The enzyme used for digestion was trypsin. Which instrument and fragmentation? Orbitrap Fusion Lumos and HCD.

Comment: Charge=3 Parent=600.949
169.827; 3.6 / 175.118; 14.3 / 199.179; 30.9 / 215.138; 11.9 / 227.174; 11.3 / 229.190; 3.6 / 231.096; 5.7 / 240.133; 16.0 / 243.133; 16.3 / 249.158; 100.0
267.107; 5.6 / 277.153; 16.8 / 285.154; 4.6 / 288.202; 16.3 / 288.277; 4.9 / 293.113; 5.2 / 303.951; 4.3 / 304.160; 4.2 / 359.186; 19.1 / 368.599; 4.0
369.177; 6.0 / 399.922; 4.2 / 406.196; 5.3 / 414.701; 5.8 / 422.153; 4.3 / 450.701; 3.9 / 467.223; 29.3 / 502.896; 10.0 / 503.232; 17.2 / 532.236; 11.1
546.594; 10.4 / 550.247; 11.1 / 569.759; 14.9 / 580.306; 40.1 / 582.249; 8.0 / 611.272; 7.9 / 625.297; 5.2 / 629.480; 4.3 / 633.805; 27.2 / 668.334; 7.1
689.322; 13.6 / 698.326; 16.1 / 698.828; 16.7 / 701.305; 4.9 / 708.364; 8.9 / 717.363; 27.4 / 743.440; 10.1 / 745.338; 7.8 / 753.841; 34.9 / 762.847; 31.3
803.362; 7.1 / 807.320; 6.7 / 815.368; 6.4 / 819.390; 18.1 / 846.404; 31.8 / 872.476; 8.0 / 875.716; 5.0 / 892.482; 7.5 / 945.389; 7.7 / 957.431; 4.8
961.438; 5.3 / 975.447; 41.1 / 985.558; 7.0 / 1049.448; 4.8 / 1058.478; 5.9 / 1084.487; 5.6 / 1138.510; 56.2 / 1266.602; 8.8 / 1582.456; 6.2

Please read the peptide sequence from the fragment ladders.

The precursor appears at m/z 600.949 with charge 3+; its neutral mass is 1799.825 Da.

For the y series, read from the C-terminus and start from water plus a proton (19.018):
y1 175.118: +156.100 = R
y2 304.160: +129.042 = E
y3 467.223: +163.063 = Y
y4 580.306: +113.083 = L/I
y5 717.363: +137.057 = H
y6 846.404: +129.041 = E
y7 975.447: +129.043 = E
y8 1138.510: +163.063 = Y
y9 1266.602: +128.092 = K
Gap between the last y ion and the whole peptide (MH+): 534.23 = a stretch of undetermined residues

Reading the b ions from the N-terminus, with a proton (1.007) as the start:
b2 277.153: +276.146 = possibly L/I + Y (order not shown)
b3 406.196: +129.043 = E
b? 1084.487: +678.291 = a stretch of undetermined residues

Given the precursor mass, the b ion at 406.196 and the y ion at 1266.602 break bonds that are 129.04 apart: E

Partial sequence: [276.146]EEKYEEHLYER. L = Leu or Ile.

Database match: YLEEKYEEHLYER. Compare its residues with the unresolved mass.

- YL: calculated 276.147, observed 276.146
The peptide's calculated mass is 1799.837 Da.

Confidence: high, 99%
Fragment ions:
249.158  a(2)
1138.510  y(8)
975.447  y(7)
580.306  y(4)
753.841  y(11)-18^2
846.404  y(6)
762.847  y(11)^2
467.223  y(3)
717.363  y(5)
633.805  y(9)^2
359.186  y(5)^2
819.390  y(12)^2
277.153  b(2)
698.828  y(10)^2 iso1
243.133  internal LE
698.326  y(10)^2
569.759  y(8)^2
175.118  y(1)
689.322  y(10)-18^2
215.138  internal LE-28
550.247  internal EEKY
546.594  y(12)^3
1266.602  y(9)
611.272  b(9)^2
414.701  y(6)-18^2
1084.487  b(8)
267.107  internal EH
406.196  b(3)
625.297  y(9)-17^2
293.113  internal YE
957.431  y(7)-18
422.153  internal YEE
304.160  y(2)